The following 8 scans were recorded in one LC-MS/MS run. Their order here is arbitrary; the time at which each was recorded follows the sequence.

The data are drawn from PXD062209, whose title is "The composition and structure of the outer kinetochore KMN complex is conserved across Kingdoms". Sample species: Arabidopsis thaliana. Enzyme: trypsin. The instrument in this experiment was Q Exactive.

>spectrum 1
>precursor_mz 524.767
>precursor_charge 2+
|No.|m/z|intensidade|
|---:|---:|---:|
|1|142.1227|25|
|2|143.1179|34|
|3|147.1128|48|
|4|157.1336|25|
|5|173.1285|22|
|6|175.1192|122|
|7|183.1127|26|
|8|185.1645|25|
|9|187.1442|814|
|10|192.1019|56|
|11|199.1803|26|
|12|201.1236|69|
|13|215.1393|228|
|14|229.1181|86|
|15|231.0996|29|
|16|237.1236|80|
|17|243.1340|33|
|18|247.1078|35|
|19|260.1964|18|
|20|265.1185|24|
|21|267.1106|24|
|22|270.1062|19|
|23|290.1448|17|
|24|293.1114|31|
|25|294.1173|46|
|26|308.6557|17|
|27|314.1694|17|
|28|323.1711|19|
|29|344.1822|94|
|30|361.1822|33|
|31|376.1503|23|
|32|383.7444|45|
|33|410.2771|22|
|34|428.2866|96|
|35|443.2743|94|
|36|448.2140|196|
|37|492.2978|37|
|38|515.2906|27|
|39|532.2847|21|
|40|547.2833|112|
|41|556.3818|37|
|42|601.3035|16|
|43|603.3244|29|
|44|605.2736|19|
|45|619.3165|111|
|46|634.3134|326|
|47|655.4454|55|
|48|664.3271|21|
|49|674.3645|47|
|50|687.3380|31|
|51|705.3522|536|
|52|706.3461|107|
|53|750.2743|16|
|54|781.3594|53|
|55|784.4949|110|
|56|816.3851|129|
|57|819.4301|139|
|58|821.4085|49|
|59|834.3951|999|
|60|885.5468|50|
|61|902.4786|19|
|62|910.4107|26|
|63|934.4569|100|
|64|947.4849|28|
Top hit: TLEASVSADR, near certain
Annotated peaks: 175.12: y1, 187.14: a2, 215.14: b2, 243.13: int. LE, 290.14: y2, 308.66: y6-H2O^2+, 314.17: int. LEA, 344.18: b3, 361.18: y3, 448.21: y4, 547.28: y5, 634.31: y6, 687.34: y7-H2O, 705.35: y7, 816.39: y8-H2O, 834.40: y8, 947.48: y9
Recorded at 18.4 min

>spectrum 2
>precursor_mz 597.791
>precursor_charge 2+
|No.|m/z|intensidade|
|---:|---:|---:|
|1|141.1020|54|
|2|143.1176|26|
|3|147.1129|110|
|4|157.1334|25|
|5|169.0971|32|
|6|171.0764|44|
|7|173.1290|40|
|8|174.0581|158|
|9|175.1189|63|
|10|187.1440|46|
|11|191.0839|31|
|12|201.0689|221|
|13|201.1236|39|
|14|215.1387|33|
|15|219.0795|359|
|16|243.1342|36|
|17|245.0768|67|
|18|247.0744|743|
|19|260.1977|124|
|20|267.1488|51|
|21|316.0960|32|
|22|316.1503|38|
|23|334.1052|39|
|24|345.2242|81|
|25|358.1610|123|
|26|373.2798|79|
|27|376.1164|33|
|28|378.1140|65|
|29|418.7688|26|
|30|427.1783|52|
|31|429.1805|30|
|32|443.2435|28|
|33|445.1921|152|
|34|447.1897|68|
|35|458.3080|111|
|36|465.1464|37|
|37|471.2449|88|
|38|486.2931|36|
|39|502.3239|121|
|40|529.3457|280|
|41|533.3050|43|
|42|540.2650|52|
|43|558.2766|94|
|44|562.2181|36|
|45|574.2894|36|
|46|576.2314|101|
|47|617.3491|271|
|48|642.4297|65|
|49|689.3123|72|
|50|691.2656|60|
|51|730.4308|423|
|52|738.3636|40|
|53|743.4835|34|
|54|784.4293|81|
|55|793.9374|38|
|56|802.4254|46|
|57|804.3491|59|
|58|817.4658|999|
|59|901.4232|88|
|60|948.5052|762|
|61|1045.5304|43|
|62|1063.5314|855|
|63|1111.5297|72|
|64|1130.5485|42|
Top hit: MDMSLDEIIK, near certain
Annotated peaks: 147.11: y1, 173.13: int. SL-CO, 201.12: int. SL, 215.14: int. EI-CO, 219.08: a2, 243.13: int. EI, 245.08: int. DE, 247.07: b2, 260.20: y2, 316.10: int. DMS-H2O, 316.15: int. SLD, 334.11: int. DMS, 358.16: int. LDE, 373.28: y3, 378.11: b3, 445.19: int. SLDE, 447.19: int. DMSL, 465.15: b4, 471.24: int. LDEI, 502.32: y4, 617.35: y5, 730.43: y6, 817.47: y7, 948.51: y8, 1045.53: y9-H2O, 1063.53: y9
Recorded at 42.1 min

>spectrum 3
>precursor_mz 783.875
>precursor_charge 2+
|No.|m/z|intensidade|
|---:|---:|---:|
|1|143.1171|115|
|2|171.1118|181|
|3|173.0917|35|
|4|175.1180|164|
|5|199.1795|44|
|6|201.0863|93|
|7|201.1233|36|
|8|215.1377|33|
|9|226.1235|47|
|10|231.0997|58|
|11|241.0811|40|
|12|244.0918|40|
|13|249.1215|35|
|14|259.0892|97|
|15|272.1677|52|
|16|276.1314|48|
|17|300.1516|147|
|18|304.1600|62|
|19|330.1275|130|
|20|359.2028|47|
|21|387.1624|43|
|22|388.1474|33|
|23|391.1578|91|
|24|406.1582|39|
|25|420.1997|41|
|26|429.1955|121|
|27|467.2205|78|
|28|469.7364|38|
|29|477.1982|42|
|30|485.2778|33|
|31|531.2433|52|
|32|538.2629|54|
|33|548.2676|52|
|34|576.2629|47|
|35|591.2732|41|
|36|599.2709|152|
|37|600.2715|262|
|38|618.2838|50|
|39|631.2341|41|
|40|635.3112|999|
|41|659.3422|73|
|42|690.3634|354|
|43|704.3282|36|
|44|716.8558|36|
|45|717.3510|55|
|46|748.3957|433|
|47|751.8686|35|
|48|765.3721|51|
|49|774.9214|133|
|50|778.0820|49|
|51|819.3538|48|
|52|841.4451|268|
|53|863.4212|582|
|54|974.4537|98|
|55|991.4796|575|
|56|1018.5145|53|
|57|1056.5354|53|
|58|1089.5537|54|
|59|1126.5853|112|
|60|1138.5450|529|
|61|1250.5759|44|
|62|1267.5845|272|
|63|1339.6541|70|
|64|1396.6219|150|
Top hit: VAEEFQDLPAYER, near certain
Annotated peaks: 143.12: a2, 171.11: b2, 173.09: int. AE-CO, 175.12: y1, 201.09: int. AE, 241.08: int. EE-H2O, 244.09: int. QD, 259.09: int. EE, 276.13: int. FQ, 300.15: b3, 304.16: y2, 330.13: int. AEE, 388.15: int. EEF-H2O, 391.16: int. FQD, 406.16: int. EEF, 429.20: b4, 467.22: y3, 477.20: int. AEEF, 538.26: y4, 548.27: a5, 576.26: b5, 618.28: y5-NH3, 635.31: y5, 748.40: y6, 819.35: b7, 863.42: y7, 974.45: y8-NH3, 991.48: y8, 1138.55: y9, 1267.58: y10, 1396.62: y11
Recorded at 34.7 min

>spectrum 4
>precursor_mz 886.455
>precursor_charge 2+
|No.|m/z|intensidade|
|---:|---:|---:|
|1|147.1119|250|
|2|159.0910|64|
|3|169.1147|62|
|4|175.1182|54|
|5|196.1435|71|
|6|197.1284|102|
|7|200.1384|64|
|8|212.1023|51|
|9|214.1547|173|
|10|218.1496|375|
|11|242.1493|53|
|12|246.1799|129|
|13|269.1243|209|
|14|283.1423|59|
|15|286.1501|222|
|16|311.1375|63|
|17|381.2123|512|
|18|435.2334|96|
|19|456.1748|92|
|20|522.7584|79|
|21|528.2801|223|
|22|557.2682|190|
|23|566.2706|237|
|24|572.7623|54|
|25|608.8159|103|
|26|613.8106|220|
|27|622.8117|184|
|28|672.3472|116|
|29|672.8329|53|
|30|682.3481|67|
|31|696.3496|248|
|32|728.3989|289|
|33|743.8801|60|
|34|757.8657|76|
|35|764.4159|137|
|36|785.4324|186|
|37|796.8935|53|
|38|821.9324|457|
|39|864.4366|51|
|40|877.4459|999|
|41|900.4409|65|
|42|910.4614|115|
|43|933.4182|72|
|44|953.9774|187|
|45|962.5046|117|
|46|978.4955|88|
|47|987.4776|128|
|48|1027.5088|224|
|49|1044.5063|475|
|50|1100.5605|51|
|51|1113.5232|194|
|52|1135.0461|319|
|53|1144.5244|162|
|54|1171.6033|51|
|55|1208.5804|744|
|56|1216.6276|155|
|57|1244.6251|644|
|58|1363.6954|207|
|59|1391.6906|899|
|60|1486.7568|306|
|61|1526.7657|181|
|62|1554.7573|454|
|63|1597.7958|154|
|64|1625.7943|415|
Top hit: ERPAFALSGDSLFYAK, near certain
Annotated peaks: 147.11: y1, 200.14: y2-H2O, 218.15: y2, 269.12: b2-NH3, 283.14: int. FY-CO, 286.15: b2, 311.14: int. FY, 381.21: y3, 522.76: b10^2+, 528.28: y4, 557.27: b11-H2O^2+, 566.27: b11^2+, 613.81: b12-H2O^2+, 622.81: b12^2+, 672.35: b6, 696.35: b13^2+, 728.40: y6, 743.88: y14^2+, 785.43: b7, 821.93: y15^2+, 877.45: p-H2O^2+, 900.44: y8, 987.48: y9, 1044.51: b10, 1100.56: y10, 1113.52: b11-H2O, 1171.60: y11, 1216.63: a12, 1244.63: b12, 1363.70: a13, 1391.69: b13, 1486.76: y14, 1526.77: a14, 1554.76: b14, 1597.80: a15, 1625.79: b15
Recorded at 41.6 min

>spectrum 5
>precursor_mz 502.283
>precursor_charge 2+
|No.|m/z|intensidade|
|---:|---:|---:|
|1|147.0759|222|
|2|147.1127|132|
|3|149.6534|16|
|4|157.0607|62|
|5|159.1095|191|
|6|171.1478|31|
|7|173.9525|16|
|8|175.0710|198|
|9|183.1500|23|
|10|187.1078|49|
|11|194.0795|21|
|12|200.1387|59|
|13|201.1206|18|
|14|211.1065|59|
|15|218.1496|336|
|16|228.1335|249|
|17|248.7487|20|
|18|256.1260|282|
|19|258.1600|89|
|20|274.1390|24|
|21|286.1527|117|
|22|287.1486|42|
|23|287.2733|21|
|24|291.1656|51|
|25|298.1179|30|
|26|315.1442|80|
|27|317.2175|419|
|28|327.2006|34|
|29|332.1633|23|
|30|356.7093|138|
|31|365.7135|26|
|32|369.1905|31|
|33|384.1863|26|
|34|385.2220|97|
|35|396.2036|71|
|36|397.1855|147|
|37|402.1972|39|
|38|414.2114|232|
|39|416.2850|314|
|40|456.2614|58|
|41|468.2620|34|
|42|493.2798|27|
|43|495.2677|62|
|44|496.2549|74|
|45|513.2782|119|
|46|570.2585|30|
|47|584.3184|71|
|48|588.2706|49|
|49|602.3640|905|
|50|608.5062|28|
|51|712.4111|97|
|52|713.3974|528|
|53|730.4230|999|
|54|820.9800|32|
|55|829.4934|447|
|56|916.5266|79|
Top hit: SSVQWVVAK, near certain
Annotated peaks: 147.08: a2, 147.11: y1, 157.06: b2-H2O, 175.07: b2, 187.11: int. SV, 200.14: y2-H2O, 201.12: y2-NH3, 218.15: y2, 228.13: int. VQ, 256.13: b3-H2O, 258.16: int. WV-CO, 274.14: b3, 286.15: int. WV, 287.15: int. QW-CO, 315.14: int. QW, 317.22: y3, 365.71: y6^2+, 384.19: b4-H2O, 385.22: int. WVV, 402.20: b4, 414.21: int. VQW, 416.29: y4, 456.26: int. WVVA, 493.28: p-H2O^2+, 513.28: int. VQWV, 588.27: b5, 602.36: y5, 713.40: y6-NH3, 730.42: y6, 829.49: y7, 916.53: y8
Recorded at 30.6 min

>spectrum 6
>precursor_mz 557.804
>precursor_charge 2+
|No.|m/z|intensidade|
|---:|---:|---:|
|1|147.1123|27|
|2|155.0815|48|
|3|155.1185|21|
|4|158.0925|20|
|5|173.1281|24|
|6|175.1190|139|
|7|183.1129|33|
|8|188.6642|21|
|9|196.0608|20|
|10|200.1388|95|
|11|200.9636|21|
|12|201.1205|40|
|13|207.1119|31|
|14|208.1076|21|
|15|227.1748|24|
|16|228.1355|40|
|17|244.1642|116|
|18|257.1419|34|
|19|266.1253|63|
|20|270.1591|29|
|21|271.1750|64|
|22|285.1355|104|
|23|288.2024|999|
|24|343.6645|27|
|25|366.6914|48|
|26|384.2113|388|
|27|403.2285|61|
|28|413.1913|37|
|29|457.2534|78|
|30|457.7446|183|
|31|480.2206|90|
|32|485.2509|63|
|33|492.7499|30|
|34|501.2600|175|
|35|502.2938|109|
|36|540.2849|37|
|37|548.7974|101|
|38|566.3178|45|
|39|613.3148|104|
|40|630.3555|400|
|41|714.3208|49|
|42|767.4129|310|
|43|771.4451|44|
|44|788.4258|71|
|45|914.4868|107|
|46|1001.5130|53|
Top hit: LSFHQVDLR, near certain
Annotated peaks: 158.09: y1-NH3, 173.13: a2, 175.12: y1, 183.11: b2-H2O, 200.14: int. QV-CO, 201.12: b2, 228.14: int. QV, 266.13: int. HQ, 271.18: y2-NH3, 285.14: int. FH, 288.20: y2, 384.21: y6^2+, 403.23: y3, 413.19: int. FHQ, 457.25: a4, 457.74: y7^2+, 480.22: int. HQVD, 485.25: b4, 492.75: y8-NH3^2+, 501.26: y8^2+, 502.29: y4, 548.80: p-H2O^2+, 613.31: b5, 630.36: y5, 767.41: y6, 914.49: y7, 1001.51: y8
Recorded at 32.7 min

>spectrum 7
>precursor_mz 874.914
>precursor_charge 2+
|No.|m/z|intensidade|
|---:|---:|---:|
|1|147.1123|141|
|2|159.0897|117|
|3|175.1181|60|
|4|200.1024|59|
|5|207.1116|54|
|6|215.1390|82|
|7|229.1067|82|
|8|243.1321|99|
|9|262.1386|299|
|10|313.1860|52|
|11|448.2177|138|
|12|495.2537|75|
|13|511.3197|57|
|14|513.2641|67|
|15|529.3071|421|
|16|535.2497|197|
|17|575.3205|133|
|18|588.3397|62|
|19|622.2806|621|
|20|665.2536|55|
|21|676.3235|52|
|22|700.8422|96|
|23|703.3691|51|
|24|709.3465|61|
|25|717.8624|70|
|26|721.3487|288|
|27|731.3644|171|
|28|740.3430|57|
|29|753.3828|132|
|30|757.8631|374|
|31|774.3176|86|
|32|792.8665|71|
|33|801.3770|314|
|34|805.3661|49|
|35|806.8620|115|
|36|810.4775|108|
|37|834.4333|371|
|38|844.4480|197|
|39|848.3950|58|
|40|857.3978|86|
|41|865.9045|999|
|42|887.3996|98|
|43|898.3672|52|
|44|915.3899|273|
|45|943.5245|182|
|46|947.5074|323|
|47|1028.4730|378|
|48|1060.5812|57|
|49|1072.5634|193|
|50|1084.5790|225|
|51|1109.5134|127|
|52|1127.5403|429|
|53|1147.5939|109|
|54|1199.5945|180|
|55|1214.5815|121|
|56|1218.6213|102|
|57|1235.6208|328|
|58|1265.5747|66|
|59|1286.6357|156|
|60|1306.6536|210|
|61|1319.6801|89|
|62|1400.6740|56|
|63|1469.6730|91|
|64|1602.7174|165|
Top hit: FSNNSDHLLVSSWDK, near certain
Annotated peaks: 147.11: y1, 159.09: immonium W, 207.11: a2, 262.14: y2, 448.22: y3, 535.25: y4, 622.28: y5, 665.25: b6, 700.84: y12^2+, 721.35: y6, 757.86: y13^2+, 801.38: y14^2+, 834.43: y7, 865.90: p-H2O^2+, 887.40: a8, 898.37: b8-NH3, 915.39: b8, 947.51: y8, 1028.47: b9, 1084.58: y9, 1127.54: b10, 1199.59: y10, 1214.58: b11, 1286.64: y11, 1400.67: y12, 1469.67: b13-H2O, 1602.72: b14
Apparently also in the isolation window: ELAQAYEVLSDPEKR (2+, m/z 874.45): 175.12: y1, 243.13: b2, 513.26: b5, 529.31: y4, 676.32: b6, 731.36: y6, 805.37: b7, 844.45: y7, 1072.56: y9, 1235.62: y10, 1306.65: y11
Recorded at 35.7 min

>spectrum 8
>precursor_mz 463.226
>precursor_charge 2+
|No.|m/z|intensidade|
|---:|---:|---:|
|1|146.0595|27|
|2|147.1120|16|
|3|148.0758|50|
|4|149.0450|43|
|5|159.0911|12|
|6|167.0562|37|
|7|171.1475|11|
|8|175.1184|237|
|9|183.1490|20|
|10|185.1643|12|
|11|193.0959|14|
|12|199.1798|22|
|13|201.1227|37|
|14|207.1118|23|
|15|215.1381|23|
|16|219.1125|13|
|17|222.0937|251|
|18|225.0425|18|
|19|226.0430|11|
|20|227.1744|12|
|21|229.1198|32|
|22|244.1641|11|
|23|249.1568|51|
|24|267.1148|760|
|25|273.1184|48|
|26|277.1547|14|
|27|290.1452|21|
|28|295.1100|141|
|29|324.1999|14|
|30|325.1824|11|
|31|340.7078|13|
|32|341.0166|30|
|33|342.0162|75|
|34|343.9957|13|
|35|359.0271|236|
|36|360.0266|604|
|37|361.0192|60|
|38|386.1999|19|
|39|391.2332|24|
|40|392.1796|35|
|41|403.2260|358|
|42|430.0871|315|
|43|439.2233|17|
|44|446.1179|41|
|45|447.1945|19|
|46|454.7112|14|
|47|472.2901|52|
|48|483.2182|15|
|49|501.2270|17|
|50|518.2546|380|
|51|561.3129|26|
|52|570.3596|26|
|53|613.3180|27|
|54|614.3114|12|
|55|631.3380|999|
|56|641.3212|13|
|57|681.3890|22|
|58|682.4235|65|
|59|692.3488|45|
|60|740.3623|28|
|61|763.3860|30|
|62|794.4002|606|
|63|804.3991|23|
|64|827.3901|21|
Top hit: MYLDLDR, near certain
Annotated peaks: 175.12: y1, 249.16: int. YL-CO, 267.11: a2, 273.12: y2-NH3, 277.15: int. YL, 290.15: y2, 295.11: b2, 386.20: y3-NH3, 392.18: int. YLD, 403.23: y3, 454.71: p-NH3^2+, 501.23: y4-NH3, 518.25: y4, 614.31: y5-NH3, 631.34: y5, 794.40: y6
Recorded at 33.2 min